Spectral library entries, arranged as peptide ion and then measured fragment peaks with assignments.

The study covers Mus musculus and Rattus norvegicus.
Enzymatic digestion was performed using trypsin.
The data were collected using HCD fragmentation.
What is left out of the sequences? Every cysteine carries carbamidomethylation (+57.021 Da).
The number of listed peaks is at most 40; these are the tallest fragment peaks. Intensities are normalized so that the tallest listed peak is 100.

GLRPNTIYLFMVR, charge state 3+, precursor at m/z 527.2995
120.082	22	imm. F
130.065	6	?
136.076	84	imm. Y
143.118	12	a2+
159.092	12	?
175.120	35	y1+
203.121	10	y3++
249.161	28	IY-CO internal
251.121	9	FM-CO internal
257.161	17	y2-NH3+
274.187	14	y2+
277.156	15	IY internal
279.118	8	FM internal
302.790	21	?
306.187	7	?
311.179	13	b6-H2O++
320.184	15	b6++
327.215	17	b3+
353.725	10	?
354.220	9	?
354.716	6	?
362.728	13	?
367.723	7	b7-H2O++
405.229	19	y3+
424.227	10	YLF internal
536.273	7	?
538.310	17	b5+
552.299	89	y4+
595.337	11	?
611.364	42	a6+
621.351	35	b6-H2O+
639.361	87	b6+
665.382	61	y5+
708.419	11	?
724.444	26	?
752.446	35	b7+
828.448	100	y6+
887.506	10	?
888.529	6	?
915.508	20	b8+
Estimated confidence: 0.99

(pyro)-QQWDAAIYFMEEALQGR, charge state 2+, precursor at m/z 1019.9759
120.081	17	imm. F
122.189	6	?
136.076	13	imm. Y
144.081	14	?
159.092	30	imm. W
171.092	9	?
175.120	16	y1+
198.954	7	?
215.140	9	?
232.142	28	y2+
240.099	20	b2+
302.115	30	WD internal
302.801	29	?
336.041	7	?
360.201	15	y3+
373.152	25	WDA internal
426.182	23	b3+
473.287	12	y4+
541.208	84	b4+
544.326	21	y5+
612.243	100	b5+
683.283	56	b6+
796.369	12	b7+
802.412	19	y7+
848.827	7	?
889.461	9	?
933.445	21	y8+
1080.516	28	y9+
1081.522	31	y9+ isotope
1243.583	54	y10+
1244.580	71	y10+ isotope
1356.678	17	y11+
1357.675	26	y11+ isotope
1427.708	14	y12+
1428.701	20	y12+ isotope
1980.854	8	?
2086.862	8	?
Estimated confidence: 0.99

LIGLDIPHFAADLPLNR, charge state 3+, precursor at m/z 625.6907
110.072	9	imm. H
120.081	8	imm. F
133.087	4	?
143.119	10	IG-CO internal
166.062	9	?
171.114	9	IG internal
175.120	12	y1+
199.181	100	a2+
201.124	8	?
207.124	8	PH-CO internal
227.176	21	b2+
229.099	4	?
235.120	47	PH internal
284.198	8	b3+
285.135	4	HF internal
286.141	38	GLD internal
302.770	6	?
371.231	5	?
382.187	6	PHF internal
383.193	7	?
399.226	7	IGLD internal
482.272	4	y4-NH3+
499.302	20	y4+
557.375	6	?
577.315	12	y10++
577.809	9	?
582.301	9	?
612.387	46	y5+
639.293	7	PHFAAD internal
682.876	4	?
686.420	8	?
727.411	6	y6+
752.386	7	?
798.451	13	y7+
824.943	11	y15++
825.444	18	y15++ isotope
869.484	28	y8+
1016.556	38	y9+
1153.605	10	y10+
1250.671	31	y11+
Estimated confidence: 0.99

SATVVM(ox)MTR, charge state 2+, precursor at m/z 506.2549
110.072	8	?
129.103	22	?
130.087	7	?
131.082	61	a2+
136.076	10	?
147.113	13	?
155.119	16	?
158.093	7	y1-NH3+
159.077	40	b2+
173.129	65	TV-CO internal
175.120	37	y1+
183.114	9	TV-H2O internal
187.146	13	?
201.124	17	TV internal
214.120	8	?
215.105	8	?
229.101	34	?
242.115	47	b3-H2O+
247.145	17	?
260.125	27	b3+
260.198	19	?
276.168	11	y2+
302.784	13	?
313.188	22	?
327.162	8	y5++
341.183	23	b4-H2O+
401.290	8	?
407.209	14	y3+
473.227	8	?
490.245	36	y4-CH4SO+
554.246	54	y4+
586.808	33	?
589.315	99	y5-CH4SO+
653.313	100	y5+
688.387	43	y6-CH4SO+
689.382	10	?
752.381	34	y6+
789.433	41	y7-CH4SO+
797.382	8	?
853.433	24	y7+
Estimated confidence: 0.95

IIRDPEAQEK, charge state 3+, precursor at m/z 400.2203
101.072	8	imm. Q
102.056	13	imm. E
110.072	26	?
120.082	14	?
129.103	100	y1-H2O+
130.087	33	y1-NH3+
136.076	18	?
147.114	29	y1+
175.120	30	?
186.089	11	?
199.182	16	a2+
222.658	9	?
240.136	11	?
249.657	16	b4++
258.145	21	y2-H2O+
272.136	10	?
276.158	12	y2+
302.786	12	?
385.221	28	IRD internal
387.193	8	y3-NH3+
391.750	12	?
470.237	11	?
472.327	11	?
475.254	26	y4+
477.737	9	y8-H2O++
486.741	22	y8++
498.229	8	?
498.305	20	b4+
534.279	12	y9-H2O++
541.308	9	?
543.286	54	y9++
570.329	9	?
600.384	32	?
611.317	14	?
626.404	8	?
644.357	8	?
671.423	53	?
701.347	10	y6+
810.413	8	?
939.450	10	?
Estimated confidence: 0.99

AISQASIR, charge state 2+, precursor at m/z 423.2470
101.072	5	imm. Q
102.056	6	?
105.067	5	?
110.072	9	?
119.050	5	?
129.103	15	?
130.087	11	?
136.076	75	?
141.067	9	AS-H2O internal
147.114	9	?
157.098	5	?
157.134	70	a2+
158.094	5	y1-NH3+
159.077	14	AS internal
173.129	26	IS-CO internal
175.120	27	y1+
185.129	15	b2+
187.073	10	?
189.089	5	?
197.130	5	?
201.124	7	IS internal
210.026	6	?
216.099	8	SQ internal
217.083	5	?
235.145	26	?
271.178	4	y2-NH3+
302.791	6	?
375.237	5	y3+
409.732	5	?
446.274	26	y4+
530.344	6	?
557.306	6	y5-NH3+
574.335	10	y5+
601.382	9	?
644.343	4	y6-NH3+
645.371	26	?
661.365	100	y6+
731.428	5	?
817.455	8	?
818.452	13	?
Estimated confidence: 0.99